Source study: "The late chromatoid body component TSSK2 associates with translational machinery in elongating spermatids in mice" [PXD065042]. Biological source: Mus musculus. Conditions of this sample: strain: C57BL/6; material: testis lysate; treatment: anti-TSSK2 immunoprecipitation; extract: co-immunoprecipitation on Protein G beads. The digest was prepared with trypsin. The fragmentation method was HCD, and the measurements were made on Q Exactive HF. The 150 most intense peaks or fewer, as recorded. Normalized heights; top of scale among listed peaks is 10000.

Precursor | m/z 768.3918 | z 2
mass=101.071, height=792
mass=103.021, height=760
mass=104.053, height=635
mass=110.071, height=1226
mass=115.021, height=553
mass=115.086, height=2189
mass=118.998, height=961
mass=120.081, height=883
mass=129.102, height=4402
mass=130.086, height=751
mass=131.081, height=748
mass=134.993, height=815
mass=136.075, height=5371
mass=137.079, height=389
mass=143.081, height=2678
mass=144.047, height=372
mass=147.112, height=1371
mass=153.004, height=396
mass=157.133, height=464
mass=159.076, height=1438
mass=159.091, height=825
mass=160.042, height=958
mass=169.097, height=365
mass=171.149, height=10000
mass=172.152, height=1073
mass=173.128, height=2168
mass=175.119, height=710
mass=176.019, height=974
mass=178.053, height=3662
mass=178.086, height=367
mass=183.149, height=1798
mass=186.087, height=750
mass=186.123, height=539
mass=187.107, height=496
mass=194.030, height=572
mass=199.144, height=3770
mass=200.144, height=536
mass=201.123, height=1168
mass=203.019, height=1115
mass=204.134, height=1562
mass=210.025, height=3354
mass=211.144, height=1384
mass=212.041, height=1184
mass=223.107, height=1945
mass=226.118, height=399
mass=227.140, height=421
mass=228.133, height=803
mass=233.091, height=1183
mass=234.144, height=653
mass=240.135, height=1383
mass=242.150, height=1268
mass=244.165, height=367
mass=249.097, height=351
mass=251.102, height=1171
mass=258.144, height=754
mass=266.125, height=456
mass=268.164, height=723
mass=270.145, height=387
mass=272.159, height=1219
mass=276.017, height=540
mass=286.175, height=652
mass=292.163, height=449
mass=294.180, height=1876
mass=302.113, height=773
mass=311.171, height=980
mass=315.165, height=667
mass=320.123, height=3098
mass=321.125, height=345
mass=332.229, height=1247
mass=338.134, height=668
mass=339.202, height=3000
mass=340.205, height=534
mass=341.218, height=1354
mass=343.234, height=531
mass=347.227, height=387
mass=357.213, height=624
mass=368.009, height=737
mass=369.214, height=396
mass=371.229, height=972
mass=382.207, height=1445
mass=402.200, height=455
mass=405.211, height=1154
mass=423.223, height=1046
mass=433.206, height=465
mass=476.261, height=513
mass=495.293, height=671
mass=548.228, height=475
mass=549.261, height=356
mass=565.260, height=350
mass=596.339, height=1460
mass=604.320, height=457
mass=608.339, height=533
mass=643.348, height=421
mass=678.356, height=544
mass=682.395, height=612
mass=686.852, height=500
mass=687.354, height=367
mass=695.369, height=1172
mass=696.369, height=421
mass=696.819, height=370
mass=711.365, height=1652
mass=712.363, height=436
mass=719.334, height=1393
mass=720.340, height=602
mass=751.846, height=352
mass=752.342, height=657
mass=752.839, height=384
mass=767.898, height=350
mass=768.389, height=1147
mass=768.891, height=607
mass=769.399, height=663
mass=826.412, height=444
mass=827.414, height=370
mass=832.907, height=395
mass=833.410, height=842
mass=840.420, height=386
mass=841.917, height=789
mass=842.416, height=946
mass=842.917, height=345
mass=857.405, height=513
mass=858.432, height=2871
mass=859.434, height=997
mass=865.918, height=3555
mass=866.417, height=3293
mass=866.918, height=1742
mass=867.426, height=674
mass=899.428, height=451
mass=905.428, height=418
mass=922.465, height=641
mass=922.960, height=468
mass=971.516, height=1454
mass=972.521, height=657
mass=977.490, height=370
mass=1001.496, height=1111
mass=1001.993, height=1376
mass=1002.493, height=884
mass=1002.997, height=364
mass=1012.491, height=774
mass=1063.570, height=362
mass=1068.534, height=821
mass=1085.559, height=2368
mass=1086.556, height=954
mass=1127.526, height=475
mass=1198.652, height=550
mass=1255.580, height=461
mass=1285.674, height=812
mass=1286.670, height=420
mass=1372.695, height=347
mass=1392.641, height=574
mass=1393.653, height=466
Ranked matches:
- YSSLNLFDTYKGK	firm
Elemental formula: C71H106N16O22 | Precursor mass error: +1.5 ppm | Bonds covered: 12 of 12 | Species: Mus musculus | Order taken from the database: none
Peak labels:
147.112 → y1
204.134 → y2
332.229 → y3
495.293 → y4
596.339 → y5
711.365 → y6
858.432 → y7
971.516 → y8
1085.559 → y9
1198.652 → y10
1285.674 → y11
1372.695 → y12
686.852 → y12²⁺
251.102 → b2
338.134 → b3
565.260 → b5
129.102 → y1-H2O
130.086 → y1-NH3
186.123 → y2-H2O
187.107 → y2-NH3
840.420 → y7-H2O
1068.534 → y9-NH3
233.091 → b2-H2O
320.123 → b3-H2O
433.206 → b4-H2O
548.228 → b5-NH3
223.107 → a2
768.389 → p²⁺
315.165 → internal SLN
341.218 → internal LNL
402.200 → internal SSLN
120.081 → imm F
136.075 → imm Y
137.079 → imm Y 13C
321.125 → b3-H2O 13C
687.354 → y12²⁺ 13C
712.363 → y6 13C
768.891 → p²⁺ 13C
769.399 → p²⁺ 13C2
859.434 → y7 13C
972.521 → y8 13C
1086.556 → y9 13C
1286.670 → y11 13C